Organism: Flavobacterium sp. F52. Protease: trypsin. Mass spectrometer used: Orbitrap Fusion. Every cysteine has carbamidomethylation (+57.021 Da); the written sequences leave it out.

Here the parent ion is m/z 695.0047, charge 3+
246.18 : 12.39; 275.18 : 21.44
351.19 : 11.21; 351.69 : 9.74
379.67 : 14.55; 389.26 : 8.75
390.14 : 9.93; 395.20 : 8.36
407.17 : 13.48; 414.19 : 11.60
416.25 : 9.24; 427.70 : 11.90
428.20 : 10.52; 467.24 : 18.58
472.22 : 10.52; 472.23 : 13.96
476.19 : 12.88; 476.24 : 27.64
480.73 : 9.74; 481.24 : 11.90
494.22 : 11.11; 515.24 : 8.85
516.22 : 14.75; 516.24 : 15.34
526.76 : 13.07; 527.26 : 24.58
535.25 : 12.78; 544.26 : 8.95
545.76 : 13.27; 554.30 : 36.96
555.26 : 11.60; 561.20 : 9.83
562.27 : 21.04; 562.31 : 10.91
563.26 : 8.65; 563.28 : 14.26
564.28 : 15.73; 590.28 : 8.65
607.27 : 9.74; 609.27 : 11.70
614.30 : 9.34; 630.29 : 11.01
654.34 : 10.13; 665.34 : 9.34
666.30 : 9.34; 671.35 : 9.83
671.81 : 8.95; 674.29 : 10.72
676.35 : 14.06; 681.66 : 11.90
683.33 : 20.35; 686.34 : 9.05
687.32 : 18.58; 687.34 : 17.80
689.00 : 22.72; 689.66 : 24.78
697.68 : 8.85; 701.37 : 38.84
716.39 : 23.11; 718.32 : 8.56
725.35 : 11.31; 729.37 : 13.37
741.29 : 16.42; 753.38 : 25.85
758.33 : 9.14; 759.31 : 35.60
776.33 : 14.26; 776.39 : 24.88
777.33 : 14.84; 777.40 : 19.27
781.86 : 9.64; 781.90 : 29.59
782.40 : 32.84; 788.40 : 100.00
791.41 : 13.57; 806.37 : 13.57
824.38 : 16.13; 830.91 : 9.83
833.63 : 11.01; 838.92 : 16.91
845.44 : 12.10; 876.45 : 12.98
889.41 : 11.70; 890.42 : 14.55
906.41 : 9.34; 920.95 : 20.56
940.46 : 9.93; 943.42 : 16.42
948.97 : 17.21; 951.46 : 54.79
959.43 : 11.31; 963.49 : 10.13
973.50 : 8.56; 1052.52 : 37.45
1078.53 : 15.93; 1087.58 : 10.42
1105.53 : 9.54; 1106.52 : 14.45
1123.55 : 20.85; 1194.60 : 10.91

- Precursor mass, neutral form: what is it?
  The m/z less the proton mass (1.00728), all multiplied by 3, is 2081.992 Da.

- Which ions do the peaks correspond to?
  y2 246.18, y5 554.30, y6 701.37, y6++ 351.19, y7 788.40, y8 951.46, y8++ 476.24, y9 1052.52, y9++ 526.76, y10 1123.55, y10++ 562.27, y11 1194.60, y12++ 654.34, y14++ 753.38, y15++ 781.90, y16++ 838.92, y18++ 948.97, b3 407.17, b7 776.33, b8 889.41, y10-H2O 1105.53, y10-NH3 1106.52, y18-NH3++ 940.46, b5-NH3 561.20, b7-H2O 758.33, b7-NH3 759.31, b9-NH3 943.42, p-H2O+++ 689.00, y15++ isotope 782.40

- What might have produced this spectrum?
  WGYNGPTIAATYSFGNHVK
Confidence: 0.99

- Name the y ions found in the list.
  y2, y5, y6, y7, y8, y9, y10, y11, y12, y14, y15, y16 and y18.